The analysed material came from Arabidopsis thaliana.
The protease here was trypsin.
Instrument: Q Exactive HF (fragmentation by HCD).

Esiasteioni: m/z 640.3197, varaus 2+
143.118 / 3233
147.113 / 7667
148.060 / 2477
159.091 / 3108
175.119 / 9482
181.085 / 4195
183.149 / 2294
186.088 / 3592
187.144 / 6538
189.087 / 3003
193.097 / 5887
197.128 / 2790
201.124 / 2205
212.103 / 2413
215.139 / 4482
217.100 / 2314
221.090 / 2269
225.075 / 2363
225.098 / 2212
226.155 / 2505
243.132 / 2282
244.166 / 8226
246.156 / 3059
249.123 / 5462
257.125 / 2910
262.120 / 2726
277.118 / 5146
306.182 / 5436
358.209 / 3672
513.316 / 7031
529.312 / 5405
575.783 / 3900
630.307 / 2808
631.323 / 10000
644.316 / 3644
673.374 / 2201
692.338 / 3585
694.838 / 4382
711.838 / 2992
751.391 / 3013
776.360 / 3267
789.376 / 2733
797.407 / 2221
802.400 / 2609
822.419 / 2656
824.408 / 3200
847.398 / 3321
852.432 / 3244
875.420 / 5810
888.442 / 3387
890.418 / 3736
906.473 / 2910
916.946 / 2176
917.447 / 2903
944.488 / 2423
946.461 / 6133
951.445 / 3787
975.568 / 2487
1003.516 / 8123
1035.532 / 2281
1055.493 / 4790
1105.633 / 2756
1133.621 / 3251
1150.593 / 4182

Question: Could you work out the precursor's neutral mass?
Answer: Subtract 1.00728 from the m/z and multiply the result by 2: 1278.625 Da.

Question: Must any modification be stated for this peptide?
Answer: No, none to report.

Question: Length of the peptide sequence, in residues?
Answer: Residues: 12.

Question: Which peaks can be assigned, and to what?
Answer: {"y1 +R": 175.119, "y2 +A": 246.156, "y8": 875.420, "y9 +A": 946.461, "b2 +YG": 221.090, "a2": 193.097, "a3": 306.182}

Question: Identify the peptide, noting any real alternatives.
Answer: YGLASDNVVDAR (confidence 0.99)

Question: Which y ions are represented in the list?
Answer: y1, y2, y8 and y9.

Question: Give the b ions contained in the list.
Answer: b2.